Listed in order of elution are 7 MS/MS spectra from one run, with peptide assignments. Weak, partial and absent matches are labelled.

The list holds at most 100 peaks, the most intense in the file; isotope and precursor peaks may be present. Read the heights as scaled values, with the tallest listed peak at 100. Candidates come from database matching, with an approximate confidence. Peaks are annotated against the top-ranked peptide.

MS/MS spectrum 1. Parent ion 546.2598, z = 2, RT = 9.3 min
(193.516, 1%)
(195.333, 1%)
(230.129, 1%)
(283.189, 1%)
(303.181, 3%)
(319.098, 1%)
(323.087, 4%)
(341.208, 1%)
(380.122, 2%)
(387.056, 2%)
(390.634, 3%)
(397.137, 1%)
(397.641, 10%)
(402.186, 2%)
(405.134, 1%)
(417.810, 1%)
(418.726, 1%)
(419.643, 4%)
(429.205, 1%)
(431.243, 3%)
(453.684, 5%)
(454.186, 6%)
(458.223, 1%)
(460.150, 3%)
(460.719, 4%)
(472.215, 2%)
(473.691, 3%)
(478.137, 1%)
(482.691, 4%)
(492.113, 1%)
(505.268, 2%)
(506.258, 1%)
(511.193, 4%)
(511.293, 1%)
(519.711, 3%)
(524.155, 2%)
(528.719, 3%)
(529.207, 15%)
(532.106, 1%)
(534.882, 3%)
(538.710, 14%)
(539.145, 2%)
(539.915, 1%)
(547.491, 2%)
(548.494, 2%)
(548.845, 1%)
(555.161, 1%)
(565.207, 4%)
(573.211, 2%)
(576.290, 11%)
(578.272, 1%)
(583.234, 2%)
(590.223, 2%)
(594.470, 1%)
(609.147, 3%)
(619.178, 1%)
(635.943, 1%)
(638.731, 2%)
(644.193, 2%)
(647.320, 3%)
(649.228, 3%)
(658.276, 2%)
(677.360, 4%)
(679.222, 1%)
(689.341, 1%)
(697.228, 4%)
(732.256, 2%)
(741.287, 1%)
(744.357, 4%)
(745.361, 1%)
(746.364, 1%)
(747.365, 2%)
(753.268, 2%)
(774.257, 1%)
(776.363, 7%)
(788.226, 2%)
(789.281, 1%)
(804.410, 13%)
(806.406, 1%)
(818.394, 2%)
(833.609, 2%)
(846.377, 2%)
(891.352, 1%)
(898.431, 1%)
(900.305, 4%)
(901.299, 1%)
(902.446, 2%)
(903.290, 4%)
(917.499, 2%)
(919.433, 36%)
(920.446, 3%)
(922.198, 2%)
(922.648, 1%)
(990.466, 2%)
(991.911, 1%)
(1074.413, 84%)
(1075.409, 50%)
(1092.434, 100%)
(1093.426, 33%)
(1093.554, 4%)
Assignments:
| m/z | ion |
|---|---|
| 919.433 | y_9 |
| 804.410 | y_8 |
| 576.290 | y_6 |
| 505.268 | y_5 |
| 990.466 | y_10 |
Interpretation: TADEVADTAAK
Chance of being right: 90%
Mods: none | Formula: C44H74N12O20 | Source protein: thioredoxin-dependent peroxiredoxin (PDIGIT_LOCUS11305, A0A9W4XN91) | Species: Periconia digitata

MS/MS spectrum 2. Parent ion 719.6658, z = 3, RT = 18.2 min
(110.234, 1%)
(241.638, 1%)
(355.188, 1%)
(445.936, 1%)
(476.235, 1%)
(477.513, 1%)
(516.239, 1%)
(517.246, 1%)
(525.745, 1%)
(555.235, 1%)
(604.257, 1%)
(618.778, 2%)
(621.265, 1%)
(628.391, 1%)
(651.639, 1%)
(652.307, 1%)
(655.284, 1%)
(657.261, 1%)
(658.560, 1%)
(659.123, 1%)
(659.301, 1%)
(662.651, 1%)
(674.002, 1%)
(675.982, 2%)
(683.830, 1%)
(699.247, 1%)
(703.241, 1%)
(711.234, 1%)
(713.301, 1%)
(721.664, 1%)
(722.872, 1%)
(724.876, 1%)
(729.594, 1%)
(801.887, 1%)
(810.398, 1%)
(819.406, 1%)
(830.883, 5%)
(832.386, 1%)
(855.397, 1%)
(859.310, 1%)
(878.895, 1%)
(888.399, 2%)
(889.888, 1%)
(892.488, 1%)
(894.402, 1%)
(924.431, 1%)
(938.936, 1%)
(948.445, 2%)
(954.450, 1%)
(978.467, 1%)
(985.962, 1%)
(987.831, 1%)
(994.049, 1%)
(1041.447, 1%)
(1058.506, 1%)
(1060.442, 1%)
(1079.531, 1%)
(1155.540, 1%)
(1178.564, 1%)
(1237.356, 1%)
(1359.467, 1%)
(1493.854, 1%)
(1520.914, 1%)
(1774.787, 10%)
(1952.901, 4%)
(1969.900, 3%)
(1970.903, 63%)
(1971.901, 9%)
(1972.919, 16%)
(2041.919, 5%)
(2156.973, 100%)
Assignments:
| m/z | ion |
|---|---|
| 2156.973 | prec |
| 1970.903 | y_18 |
| 1972.919 | y_18 13C2 |
| 1774.787 | y_16 |
| 1971.901 | y_18 13C |
| 2041.919 | y_19 |
| 1952.901 | y_18-18 |
| 618.778 | b_12^2+ |
| 985.962 | y_18^2+ |
| 878.895 | y_16-18^2+ |
| 1041.447 | y_9-17 |
| 516.239 | int(PVDGF) |
| 555.235 | b_6 |
| 476.235 | y_4 |
| 1155.540 | y_10 |
| 801.887 | y_14^2+ |
| 517.246 | int(PHQGP) |
| 832.386 | b_16-18^2+ |
Interpretation: DAPVDGFDGKPHQGPYVDDK
Chance of being right: 60%

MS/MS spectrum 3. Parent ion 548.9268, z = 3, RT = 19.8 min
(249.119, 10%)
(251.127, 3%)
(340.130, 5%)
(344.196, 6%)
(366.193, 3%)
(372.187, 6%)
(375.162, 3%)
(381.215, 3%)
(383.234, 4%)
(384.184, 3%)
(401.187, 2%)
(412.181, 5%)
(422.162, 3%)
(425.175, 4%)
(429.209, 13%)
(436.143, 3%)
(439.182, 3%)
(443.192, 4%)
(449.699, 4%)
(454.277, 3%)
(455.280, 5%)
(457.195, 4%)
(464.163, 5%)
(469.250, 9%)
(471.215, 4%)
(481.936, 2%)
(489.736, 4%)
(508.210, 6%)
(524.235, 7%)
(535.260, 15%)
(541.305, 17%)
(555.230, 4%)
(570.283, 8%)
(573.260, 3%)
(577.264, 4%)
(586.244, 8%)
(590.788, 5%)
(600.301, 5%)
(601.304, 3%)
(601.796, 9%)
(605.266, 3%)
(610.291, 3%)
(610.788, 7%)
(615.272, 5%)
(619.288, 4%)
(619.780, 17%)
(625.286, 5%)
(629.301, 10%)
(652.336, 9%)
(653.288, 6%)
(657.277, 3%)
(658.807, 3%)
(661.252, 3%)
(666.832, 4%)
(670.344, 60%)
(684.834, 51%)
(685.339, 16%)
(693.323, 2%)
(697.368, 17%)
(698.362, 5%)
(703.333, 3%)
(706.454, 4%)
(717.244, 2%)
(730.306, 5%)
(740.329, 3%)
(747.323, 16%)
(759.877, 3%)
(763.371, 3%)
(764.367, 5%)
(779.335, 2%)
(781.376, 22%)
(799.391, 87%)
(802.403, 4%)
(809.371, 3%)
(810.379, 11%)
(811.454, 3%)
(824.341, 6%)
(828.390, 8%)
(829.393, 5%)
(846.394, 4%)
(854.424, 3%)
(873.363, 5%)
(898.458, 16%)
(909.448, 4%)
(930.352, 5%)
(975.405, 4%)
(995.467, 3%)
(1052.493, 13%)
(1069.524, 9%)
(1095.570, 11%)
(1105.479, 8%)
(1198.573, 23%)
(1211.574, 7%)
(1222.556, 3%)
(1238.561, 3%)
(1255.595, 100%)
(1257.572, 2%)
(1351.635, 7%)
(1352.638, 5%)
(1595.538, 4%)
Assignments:
| m/z | ion |
|---|---|
| 1255.595 | y_12 |
| 799.391 | y_7 |
| 670.344 | y_6 |
| 684.834 | y_13^2+ |
| 1198.573 | y_11 |
| 781.376 | y_7-18 |
| 619.780 | y_12-17^2+ |
| 541.305 | y_5 |
| 747.323 | b_7 |
| 898.458 | y_8 |
| 685.339 | y_13^2+ 13C |
| 535.260 | y_10^2+ |
| 429.209 | b_4-18 |
| 1052.493 | y_10-17 |
| 249.119 | a_2 |
| 1069.524 | y_10 |
| 652.336 | y_6-18 |
| 828.390 | b_8-18 |
| 1351.635 | y_13-17 |
| 372.187 | b_3-18 |
| 730.306 | b_7-17 |
| 590.788 | y_11-18^2+ |
| 615.272 | b_6-18 |
| 829.393 | b_8-18 13C |
| 1352.638 | y_13-17 13C |
| 425.175 | int(ESAH) |
| 619.288 | y_12-18^2+ |
| 846.394 | b_8 |
| 383.234 | y_3 |
| 454.277 | y_4 |
| 1238.561 | y_12-17 |
| 995.467 | y_9-17 |
Interpretation: EFLGEGNVEESAHVK
Chance of being right: 99%
Mods: none | Formula: C71H109N19O26 | Source protein: Uncharacterized protein (PDIGIT_LOCUS5187, A0A9W4U9J2) | Species: Periconia digitata

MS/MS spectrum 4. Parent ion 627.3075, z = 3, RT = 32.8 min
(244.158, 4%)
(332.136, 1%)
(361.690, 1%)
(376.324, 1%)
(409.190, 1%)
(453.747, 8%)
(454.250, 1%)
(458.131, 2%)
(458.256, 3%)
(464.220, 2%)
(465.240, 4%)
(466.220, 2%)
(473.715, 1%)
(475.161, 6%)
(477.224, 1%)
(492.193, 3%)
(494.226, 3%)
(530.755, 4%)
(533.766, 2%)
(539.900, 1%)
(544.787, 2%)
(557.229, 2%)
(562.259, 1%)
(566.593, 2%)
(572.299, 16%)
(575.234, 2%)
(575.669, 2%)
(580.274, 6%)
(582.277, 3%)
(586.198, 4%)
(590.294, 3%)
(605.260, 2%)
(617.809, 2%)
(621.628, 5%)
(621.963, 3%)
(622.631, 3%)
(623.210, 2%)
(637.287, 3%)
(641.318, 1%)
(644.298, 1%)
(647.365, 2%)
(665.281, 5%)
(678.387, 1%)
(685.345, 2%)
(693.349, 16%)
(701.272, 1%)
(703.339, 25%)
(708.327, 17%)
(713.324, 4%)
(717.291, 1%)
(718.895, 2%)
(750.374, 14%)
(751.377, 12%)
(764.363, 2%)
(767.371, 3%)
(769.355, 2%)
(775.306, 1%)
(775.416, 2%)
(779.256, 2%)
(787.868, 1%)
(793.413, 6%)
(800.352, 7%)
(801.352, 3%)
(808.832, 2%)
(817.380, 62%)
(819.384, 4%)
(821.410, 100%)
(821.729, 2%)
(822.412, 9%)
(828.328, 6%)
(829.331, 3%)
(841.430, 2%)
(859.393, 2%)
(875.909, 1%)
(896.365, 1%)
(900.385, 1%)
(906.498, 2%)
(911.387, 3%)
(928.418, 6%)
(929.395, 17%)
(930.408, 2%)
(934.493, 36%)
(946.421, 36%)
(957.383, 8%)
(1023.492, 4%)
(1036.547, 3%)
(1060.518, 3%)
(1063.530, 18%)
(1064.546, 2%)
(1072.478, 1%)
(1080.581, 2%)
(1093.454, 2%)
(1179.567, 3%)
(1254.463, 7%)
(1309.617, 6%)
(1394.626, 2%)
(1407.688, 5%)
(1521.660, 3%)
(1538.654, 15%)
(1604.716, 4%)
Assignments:
| m/z | ion |
|---|---|
| 821.410 | b_8 |
| 817.380 | y_7 |
| 934.493 | b_9 |
| 946.421 | y_8 |
| 703.339 | y_6 |
| 1063.530 | b_10 |
| 929.395 | y_8-17 |
| 572.299 | y_5 |
| 693.349 | b_6 |
| 750.374 | b_7 |
| 751.377 | b_7 13C |
| 822.412 | b_8 13C |
| 800.352 | y_7-17 |
| 580.274 | b_5 |
| 928.418 | y_8-18 |
| 793.413 | a_8 |
| 621.628 | prec-17^3+ |
| 465.240 | b_4 |
| 458.256 | y_4 |
| 621.963 | prec-17^3+ 13C |
| 801.352 | y_7-17 13C |
| 769.355 | b_14^2+ |
| 906.498 | a_9 |
| 562.259 | b_5-18 |
| 409.190 | y_7^2+ |
| 473.715 | y_8^2+ |
Interpretation: LDVHDLGALENMNDVPK
Chance of being right: 99%
Mods: none | Formula: C80H130N22O28S | Source protein: Alanine--tRNA ligase (ALA1, A0A9W4U9F2) | Species: Periconia digitata

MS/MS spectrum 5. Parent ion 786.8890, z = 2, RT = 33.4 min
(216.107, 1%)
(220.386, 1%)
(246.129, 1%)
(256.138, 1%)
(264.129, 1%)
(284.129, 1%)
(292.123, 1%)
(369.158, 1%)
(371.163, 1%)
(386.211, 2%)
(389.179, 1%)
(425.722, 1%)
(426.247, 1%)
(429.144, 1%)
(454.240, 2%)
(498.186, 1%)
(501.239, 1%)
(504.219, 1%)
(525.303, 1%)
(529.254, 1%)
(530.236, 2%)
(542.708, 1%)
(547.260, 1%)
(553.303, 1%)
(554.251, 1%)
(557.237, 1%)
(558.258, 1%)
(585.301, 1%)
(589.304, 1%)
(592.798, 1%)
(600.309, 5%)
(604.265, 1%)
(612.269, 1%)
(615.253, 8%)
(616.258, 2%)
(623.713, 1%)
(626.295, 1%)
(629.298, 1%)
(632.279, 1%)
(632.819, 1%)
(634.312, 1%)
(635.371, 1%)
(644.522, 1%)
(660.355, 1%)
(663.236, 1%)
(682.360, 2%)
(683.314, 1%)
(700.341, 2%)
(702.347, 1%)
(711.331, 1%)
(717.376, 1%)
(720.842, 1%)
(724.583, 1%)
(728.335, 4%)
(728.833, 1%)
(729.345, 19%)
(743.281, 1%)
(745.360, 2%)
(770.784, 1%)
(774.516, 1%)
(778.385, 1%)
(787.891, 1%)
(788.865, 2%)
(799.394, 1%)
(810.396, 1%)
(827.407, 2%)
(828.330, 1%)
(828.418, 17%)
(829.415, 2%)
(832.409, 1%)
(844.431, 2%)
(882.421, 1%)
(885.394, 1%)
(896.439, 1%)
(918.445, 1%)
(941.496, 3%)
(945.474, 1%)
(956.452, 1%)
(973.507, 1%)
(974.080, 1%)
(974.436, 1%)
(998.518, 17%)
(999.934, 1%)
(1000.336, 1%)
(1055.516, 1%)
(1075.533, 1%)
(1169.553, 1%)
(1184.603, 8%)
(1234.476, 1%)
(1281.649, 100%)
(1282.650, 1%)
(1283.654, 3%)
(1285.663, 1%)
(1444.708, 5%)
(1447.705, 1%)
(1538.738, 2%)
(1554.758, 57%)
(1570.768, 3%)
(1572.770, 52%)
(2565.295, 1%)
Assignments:
| m/z | ion |
|---|---|
| 1281.649 | y_11 |
| 1572.770 | prec |
| 729.345 | y_6 |
| 998.518 | y_9 |
| 828.418 | y_7 |
| 615.253 | b_5-17 |
| 1184.603 | y_10 |
| 1444.708 | y_12 |
| 600.309 | y_5 |
| 728.335 | b_6-17 |
| 941.496 | y_8 |
| 827.407 | b_7-17 |
| 829.415 | y_7 13C |
| 454.240 | int(PWGL) |
| 386.211 | y_3 |
| 844.431 | b_7 |
| 745.360 | b_6 |
| 616.258 | b_5-17 13C |
| 501.239 | y_4 |
| 1282.650 | y_11 13C |
| 711.331 | y_6-18 |
| 264.129 | a_2 |
| 632.819 | y_11-17^2+ |
| 292.123 | b_2 |
| 956.452 | b_8-17 |
| 810.396 | y_7-18 |
| 778.385 | prec-17^2+ |
| 632.279 | b_5 |
| 504.219 | int(YPWG) |
| 371.163 | b_3-18 |
| 389.179 | b_3 |
| 592.798 | y_10^2+ |
| 1055.516 | b_9-17 |
| 1169.553 | b_10-18 |
Interpretation: QYPWGLVEVDNPR
Chance of being right: 99%
Mods: none | Formula: C72H105N19O21 | Source protein: Septin-type G domain-containing protein (PDIGIT_LOCUS3122, A0A9W4U9E9) | Species: Periconia digitata

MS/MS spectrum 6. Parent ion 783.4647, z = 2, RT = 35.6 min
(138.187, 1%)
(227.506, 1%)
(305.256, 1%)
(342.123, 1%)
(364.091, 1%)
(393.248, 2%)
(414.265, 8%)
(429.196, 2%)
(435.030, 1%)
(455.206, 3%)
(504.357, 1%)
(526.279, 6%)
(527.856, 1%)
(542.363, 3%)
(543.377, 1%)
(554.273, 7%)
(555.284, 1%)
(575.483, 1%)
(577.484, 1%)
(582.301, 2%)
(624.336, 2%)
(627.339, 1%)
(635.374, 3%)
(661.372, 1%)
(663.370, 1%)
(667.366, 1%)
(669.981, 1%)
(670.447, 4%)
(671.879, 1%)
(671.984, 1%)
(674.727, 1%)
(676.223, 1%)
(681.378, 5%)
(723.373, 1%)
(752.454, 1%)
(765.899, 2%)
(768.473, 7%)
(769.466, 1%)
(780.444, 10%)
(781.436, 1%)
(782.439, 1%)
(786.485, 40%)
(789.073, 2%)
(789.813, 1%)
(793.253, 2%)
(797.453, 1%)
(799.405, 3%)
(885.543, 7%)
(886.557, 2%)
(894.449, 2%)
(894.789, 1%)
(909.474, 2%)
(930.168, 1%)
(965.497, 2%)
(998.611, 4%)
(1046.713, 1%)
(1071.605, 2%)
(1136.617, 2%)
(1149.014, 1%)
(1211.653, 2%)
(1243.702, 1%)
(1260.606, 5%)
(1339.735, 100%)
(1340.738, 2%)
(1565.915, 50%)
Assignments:
| m/z | ion |
|---|---|
| 1339.735 | y_12 |
| 1565.915 | prec |
| 786.485 | y_7 |
| 780.444 | b_7 |
| 414.265 | y_4 |
| 885.543 | y_8 |
| 681.378 | b_6 |
| 542.363 | y_5 |
| 1340.738 | y_12 13C |
| 661.372 | y_12-18^2+ |
| 663.370 | b_6-18 |
| 752.454 | a_7 |
| 769.466 | y_7-17 |
Interpretation: IIPEDLVPFKPLGK
Chance of being right: 90%
Mods: none | Formula: C76H124N16O19 | Source protein: Catalase (PDIGIT_LOCUS8068, A0A9W4UIM9) | Species: Periconia digitata

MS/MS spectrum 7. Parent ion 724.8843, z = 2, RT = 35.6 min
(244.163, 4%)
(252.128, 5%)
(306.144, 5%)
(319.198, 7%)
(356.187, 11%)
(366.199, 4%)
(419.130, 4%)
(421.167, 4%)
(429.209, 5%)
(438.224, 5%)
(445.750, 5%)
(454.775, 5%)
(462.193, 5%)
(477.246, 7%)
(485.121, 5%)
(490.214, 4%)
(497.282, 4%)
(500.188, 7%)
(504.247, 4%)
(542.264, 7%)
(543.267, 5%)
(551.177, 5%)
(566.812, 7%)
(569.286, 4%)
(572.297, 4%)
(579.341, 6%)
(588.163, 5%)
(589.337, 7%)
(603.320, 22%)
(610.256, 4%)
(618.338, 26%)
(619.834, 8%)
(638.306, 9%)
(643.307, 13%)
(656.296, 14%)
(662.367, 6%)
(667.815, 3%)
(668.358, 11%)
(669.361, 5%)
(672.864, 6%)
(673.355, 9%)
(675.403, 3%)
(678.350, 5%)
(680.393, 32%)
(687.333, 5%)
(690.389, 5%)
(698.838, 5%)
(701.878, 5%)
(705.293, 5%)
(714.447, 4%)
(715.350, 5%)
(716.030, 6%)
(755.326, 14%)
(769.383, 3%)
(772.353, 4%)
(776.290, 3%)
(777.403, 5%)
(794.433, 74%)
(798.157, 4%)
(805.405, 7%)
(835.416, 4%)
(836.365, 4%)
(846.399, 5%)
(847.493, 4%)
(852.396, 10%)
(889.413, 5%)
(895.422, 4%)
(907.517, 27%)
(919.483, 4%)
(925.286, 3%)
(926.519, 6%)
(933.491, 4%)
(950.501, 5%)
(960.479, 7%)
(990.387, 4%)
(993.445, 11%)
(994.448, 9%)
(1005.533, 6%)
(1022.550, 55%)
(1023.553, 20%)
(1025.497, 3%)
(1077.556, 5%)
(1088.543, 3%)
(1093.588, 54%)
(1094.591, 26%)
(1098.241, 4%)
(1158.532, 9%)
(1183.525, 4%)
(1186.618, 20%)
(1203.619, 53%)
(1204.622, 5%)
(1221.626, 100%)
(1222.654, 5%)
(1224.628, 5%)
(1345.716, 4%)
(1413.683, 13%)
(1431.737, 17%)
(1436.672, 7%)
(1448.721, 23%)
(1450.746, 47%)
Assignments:
| m/z | ion |
|---|---|
| 1221.626 | y_11 |
| 794.433 | y_7 |
| 1022.550 | y_9 |
| 1093.588 | y_10 |
| 1203.619 | y_11-18 |
| 680.393 | y_6 |
| 907.517 | y_8 |
| 1094.591 | y_10 13C |
| 1023.553 | y_9 13C |
| 356.187 | b_3 |
| 638.306 | b_6-17 |
| 542.264 | b_5 |
| 319.198 | y_3 |
| 579.341 | y_5 |
| 1005.533 | y_9-17 |
| 1204.622 | y_11-18 13C |
| 445.750 | y_8-17^2+ |
| 777.403 | y_7-17 |
| 543.267 | b_5 13C |
| 769.383 | b_7 |
Interpretation: NLQADINTFLTAK
Chance of being right: 99%
Mods: none | Formula: C64H105N17O21 | Source protein: EKC/KEOPS complex subunit GON7 (PDIGIT_LOCUS1050, A0A9W4U2X4) | Species: Periconia digitata

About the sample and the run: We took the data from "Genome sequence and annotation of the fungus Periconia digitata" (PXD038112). The sample comes from Periconia digitata. Protein cleavage by trypsin. Instrument | timsTOF Pro.